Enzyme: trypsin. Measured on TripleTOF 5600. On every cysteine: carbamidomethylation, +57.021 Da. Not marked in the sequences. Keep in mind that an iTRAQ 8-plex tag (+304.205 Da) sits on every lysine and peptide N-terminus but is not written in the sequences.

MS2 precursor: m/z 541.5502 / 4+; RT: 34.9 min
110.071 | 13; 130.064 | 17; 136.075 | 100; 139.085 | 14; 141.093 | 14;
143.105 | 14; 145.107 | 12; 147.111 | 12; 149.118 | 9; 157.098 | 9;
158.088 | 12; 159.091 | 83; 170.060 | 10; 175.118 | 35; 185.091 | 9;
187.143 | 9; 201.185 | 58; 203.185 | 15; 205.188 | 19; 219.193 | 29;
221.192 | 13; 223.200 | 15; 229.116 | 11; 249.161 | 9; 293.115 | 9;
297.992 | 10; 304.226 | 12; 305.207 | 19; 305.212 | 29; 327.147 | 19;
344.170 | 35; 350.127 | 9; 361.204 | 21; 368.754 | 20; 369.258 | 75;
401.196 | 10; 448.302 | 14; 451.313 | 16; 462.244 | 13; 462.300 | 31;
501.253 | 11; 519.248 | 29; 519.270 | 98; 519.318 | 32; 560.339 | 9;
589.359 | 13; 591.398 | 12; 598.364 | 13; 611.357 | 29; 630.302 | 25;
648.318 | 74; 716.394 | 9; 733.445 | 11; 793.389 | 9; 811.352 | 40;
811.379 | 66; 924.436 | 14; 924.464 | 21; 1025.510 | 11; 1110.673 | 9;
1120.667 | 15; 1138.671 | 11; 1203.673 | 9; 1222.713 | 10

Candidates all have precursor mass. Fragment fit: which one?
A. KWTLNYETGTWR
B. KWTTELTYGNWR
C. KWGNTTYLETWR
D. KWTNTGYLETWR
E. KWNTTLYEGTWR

Option E. Matches (b and y ions) = 6 for A, 4 for B, 6 for C, 8 for D and 12 for E.

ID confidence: confident, 99%
Labelled peaks: imm Y = 136.075; y4 = 519.270; imm W = 159.091; b1++ = 369.258; y5 = 648.318; y6 = 811.379; y1 = 175.118; y2-NH3 = 344.170; b3++ = 519.318; b2++ = 462.300; b5-H2O++ = 611.357; cleaved tag = 305.212; y5-H2O = 630.302; y7 = 924.464; y2 = 361.204; b4-H2O = 1120.667; y3 = 462.244; b4 = 1138.671; y8 = 1025.510; y4-H2O = 501.253; b5-NH3 = 1222.713; int YE = 293.115